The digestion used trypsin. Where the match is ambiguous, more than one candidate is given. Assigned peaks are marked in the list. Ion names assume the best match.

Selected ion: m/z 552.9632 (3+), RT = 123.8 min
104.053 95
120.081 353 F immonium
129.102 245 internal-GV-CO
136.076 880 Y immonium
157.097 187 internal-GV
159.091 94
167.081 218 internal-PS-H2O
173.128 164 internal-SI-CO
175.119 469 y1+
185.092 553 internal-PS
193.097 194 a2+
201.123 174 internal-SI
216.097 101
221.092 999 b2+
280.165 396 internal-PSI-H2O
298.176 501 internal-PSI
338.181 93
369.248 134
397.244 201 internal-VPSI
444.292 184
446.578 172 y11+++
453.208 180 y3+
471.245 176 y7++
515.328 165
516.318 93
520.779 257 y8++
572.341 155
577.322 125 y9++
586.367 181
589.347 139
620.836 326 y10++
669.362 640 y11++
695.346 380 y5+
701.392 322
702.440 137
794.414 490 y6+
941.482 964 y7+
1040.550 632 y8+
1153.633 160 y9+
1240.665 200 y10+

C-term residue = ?
It is arginine (R).

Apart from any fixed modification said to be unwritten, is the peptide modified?
Nope.

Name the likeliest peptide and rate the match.
YGVPSIVFVNKYDR (99%)